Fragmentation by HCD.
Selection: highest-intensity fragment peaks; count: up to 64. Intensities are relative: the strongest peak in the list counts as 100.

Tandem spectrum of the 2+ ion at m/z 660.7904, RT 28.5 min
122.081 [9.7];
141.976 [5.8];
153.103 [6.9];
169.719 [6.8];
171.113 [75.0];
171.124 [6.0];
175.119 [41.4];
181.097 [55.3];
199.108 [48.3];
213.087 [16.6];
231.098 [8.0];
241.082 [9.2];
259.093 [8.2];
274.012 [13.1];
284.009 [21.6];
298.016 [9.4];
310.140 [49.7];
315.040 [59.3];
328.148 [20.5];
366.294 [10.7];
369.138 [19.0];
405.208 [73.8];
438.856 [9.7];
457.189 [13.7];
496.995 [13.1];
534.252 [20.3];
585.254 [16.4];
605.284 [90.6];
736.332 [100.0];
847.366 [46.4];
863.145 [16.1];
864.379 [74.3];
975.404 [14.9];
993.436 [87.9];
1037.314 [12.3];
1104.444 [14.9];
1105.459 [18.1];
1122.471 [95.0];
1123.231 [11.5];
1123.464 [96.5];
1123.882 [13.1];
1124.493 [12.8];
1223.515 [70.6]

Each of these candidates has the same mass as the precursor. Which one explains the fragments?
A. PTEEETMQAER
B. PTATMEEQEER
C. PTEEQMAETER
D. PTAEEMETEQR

C, PTEEQMAETER. Matched b and y ion counts: 8 for A, 4 for B, 13 for C and 4 for D.

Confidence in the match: very high, 99%
Peak assignments:
171.113 a2
175.119 y1
181.097 b2-H2O
199.108 b2
213.087 int(TE-H2O)
231.098 int(TE)
241.082 int(EE-H2O)
259.093 int(EE)
310.140 b3-H2O
328.148 b3
405.208 y3
457.189 b4
534.252 y4
585.254 b5
605.284 y5
736.332 y6
847.366 y7-NH3
864.379 y7
975.404 y8-H2O
993.436 y8
1104.444 y9-H2O
1105.459 y9-NH3
1122.471 y9
1223.515 y10